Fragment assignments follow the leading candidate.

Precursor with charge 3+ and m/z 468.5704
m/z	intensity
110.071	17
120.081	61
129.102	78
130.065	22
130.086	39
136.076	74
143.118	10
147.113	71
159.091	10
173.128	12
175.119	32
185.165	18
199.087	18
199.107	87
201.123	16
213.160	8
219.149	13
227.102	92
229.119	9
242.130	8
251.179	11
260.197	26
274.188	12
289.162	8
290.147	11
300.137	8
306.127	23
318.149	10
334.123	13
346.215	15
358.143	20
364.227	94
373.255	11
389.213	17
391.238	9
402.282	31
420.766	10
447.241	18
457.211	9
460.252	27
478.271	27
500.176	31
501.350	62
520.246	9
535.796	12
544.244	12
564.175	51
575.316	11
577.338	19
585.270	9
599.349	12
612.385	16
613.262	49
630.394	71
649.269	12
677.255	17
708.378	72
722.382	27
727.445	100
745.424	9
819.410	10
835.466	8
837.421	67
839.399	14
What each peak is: 147.113: y(1)+ | 402.282: y(3)+ | 501.350: y(4)+ | 251.179: y(4)++ | 630.394: y(5)+ | 727.445: y(6)+ | 364.227: y(6)++ | 420.766: y(7)++ | 535.796: y(9)++ | 334.123: b(2)+ | 564.175: b(4)+ | 677.255: b(5)+ | 129.102: y(1)-H2O+ | 130.086: y(1)-NH3+ | 612.385: y(5)-H2O+ | 500.176: b(4)-CH4SO+ | 613.262: b(5)-CH4SO+ | 306.127: a(2)+ | 649.269: a(5)+ | 447.241: parent-CH4SO+++ | 159.091: Imm-W
Match: M[Oxidation]WDDLPEVVRK (prob. 0.99)
Modified residues: oxidation on M1
Molecular formula: C62H98N16O19S
Theoretical neutral mass: 1402.6915 Da
Share of listed intensity explained: 45%
Precursor neutral mass: 1402.689 Da
Order taken from the database: M1-W2, V9-R10

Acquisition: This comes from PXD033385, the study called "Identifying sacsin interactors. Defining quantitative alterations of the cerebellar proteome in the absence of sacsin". Species listed for the study: Homo sapiens and Mus musculus. The sample: strain: C57BL/6; material: cerebellum; genotype: wild type; extract: whole tissue lysate (8 M urea); method: Orbitrap Exploris 480. The enzyme used for digestion was trypsin. Fragmentation technique: HCD.